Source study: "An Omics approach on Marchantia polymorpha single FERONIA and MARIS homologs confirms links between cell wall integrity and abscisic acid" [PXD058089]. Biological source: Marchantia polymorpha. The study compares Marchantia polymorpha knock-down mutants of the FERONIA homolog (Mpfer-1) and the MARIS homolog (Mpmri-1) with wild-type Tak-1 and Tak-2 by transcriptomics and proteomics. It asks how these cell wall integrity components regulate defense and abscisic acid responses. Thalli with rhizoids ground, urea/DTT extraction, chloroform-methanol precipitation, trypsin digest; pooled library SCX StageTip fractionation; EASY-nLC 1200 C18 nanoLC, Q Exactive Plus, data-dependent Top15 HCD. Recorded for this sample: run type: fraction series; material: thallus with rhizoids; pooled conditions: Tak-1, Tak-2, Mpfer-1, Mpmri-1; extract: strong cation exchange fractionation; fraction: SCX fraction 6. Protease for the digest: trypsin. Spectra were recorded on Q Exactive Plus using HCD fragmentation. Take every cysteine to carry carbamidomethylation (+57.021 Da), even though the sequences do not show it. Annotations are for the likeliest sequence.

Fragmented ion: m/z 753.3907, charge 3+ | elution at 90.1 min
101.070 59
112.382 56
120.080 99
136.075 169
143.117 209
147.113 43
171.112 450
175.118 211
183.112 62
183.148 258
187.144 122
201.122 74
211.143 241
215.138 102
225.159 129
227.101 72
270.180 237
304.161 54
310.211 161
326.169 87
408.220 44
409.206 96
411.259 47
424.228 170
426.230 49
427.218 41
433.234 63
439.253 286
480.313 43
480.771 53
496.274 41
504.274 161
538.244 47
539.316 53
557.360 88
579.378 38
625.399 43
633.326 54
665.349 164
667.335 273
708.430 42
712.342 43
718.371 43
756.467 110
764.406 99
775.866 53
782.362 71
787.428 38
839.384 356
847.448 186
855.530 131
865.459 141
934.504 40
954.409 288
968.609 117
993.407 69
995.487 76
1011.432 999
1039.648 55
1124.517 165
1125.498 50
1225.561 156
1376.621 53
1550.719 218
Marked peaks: 175.12 [y1 +R], 304.16 [y2 +E], 504.27 [y4 +SI], 667.34 [y5 +Y], 782.36 [y6 +D], 839.38 [y7 +G], 954.41 [y8 +D], 1011.43 [y9 +G], 1124.52 [y10 +L], 1225.56 [y11 +T], 1550.72 [y14 +PEV], 775.87 [y14²⁺], 171.11 [b2 +GL], 270.18 [b3 +V], 480.31 [b5 +PI], 579.38 [b6 +V], 708.43 [b7 +E], 143.12 [a2], 183.11 [int. VT-H2O], 183.15 [int. PI-CO], 187.14 [int. TL-CO], 201.12 [int. VT], 211.14 [int. PI], 215.14 [int. TL], 227.10 [int. EP], 310.21 [int. LVP], 326.17 [int. VEP], 427.22 [int. PEVT], 439.25 [int. PIVE], 665.35 [int. PIVEPE], 136.08 [Y immonium]
Assignment: GLVPIVEPEVTLGDGDYSIER (0.99)
Molecular formula: C100H160N24O35; Theoretical neutral mass: 2257.1478 Da; Precursor mass error: +1.1 ppm; Cleavages seen: 15 of 20; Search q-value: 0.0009; Peptide ends: one end was not made by the enzyme; Residues the ladder does not order: G1-L2, P4-I5, P8-V10, S18-I19